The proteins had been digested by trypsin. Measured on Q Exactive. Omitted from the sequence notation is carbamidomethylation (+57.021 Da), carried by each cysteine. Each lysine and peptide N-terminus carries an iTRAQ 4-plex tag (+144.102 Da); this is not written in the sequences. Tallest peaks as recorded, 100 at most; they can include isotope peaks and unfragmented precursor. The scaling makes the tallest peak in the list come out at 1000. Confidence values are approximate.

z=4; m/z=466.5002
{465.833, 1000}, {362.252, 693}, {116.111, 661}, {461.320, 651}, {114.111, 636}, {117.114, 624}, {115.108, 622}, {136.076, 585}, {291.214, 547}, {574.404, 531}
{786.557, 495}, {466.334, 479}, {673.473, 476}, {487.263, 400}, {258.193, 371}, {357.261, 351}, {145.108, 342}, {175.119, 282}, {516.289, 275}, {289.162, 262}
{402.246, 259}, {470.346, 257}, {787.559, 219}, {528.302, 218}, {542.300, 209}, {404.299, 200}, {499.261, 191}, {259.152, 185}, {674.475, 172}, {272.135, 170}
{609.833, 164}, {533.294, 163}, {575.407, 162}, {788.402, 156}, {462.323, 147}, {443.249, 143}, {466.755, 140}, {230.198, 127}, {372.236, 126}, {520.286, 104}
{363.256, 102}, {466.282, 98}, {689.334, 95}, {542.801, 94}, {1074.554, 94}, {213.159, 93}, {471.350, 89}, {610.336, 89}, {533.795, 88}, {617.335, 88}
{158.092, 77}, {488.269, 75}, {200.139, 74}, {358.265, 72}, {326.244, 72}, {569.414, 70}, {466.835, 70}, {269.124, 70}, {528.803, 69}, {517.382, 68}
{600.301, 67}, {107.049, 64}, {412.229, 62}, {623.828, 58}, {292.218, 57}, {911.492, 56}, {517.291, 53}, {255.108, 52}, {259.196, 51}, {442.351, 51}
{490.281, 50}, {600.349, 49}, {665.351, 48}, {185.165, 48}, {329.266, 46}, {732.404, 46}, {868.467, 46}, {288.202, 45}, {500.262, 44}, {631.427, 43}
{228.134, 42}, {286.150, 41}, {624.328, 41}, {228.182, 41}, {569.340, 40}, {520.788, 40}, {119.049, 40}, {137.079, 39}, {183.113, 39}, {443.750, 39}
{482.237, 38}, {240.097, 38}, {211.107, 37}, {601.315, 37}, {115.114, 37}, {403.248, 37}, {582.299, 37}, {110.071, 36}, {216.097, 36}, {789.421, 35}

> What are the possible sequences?
NLDIERPTYTNLNR (secure)

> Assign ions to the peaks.
mz,ion
114.111,reporter ion
115.108,reporter ion
115.114,reporter ion
116.111,reporter ion
117.114,reporter ion
136.076,immonium Y
137.079,immonium Y isotope
145.108,intact tag
158.092,y1-NH3
175.119,y1
259.152,b1
272.135,y2-NH3
289.162,y2
372.236,b2
402.246,y3
403.248,y3 isotope
443.249,b6++
443.750,b6++ isotope
487.263,b3
488.269,b3 isotope
499.261,y4-NH3
500.262,y4-NH3 isotope
516.289,y4
517.291,y4 isotope
533.294,b8-H2O++
533.795,b8-H2O++ isotope
542.300,b8++
542.801,b8++ isotope
600.349,b4
617.335,y5
623.828,b9++
624.328,b9++ isotope
665.351,b10-H2O++
868.467,b6-NH3

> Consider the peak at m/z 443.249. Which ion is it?
For m/z 443.249, the assignment is b6++: the first 6 residues (NLDIER), charge 2+.

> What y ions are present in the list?
y1, y2, y3, y4 and y5.